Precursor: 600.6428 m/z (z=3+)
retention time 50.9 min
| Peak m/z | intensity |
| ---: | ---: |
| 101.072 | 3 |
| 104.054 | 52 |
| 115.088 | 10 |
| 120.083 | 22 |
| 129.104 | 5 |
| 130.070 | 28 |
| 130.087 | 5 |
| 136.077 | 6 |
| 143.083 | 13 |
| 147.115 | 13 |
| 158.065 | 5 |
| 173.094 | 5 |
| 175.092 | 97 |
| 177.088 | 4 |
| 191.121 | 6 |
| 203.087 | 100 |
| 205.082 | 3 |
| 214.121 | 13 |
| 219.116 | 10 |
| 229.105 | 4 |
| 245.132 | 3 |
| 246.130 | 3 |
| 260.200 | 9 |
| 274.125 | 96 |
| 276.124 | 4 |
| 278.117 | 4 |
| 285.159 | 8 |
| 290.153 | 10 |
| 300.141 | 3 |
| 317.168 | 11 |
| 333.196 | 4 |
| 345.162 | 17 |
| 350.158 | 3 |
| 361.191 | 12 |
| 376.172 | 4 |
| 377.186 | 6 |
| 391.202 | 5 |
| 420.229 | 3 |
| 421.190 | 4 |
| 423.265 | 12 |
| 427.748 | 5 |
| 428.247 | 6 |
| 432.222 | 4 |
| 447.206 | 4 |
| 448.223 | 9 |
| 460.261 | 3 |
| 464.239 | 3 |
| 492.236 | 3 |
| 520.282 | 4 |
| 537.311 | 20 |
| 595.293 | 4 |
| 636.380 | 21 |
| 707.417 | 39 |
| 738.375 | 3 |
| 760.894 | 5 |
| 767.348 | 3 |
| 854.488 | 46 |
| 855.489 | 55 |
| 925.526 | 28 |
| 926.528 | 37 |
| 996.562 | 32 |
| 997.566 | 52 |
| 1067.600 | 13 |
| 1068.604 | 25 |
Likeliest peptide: KNDVM(+15.99)YLFSPVDVEK - 0.60 / anything else - 0.40
Labelled peaks: imm M at 104.054; y2-17^2+ at 130.070; imm F at 120.083; y1 at 147.115; imm Y at 136.077; y1-17 at 130.087; b6 at 767.348

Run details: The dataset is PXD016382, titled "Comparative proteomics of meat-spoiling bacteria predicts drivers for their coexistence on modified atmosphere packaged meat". Experimental condition: material: bacterial cells; medium: meat simulation medium; time: exponential growth phase. Protease: trypsin. Peptides were fragmented with HCD and the spectra were recorded on Q Exactive HF-X.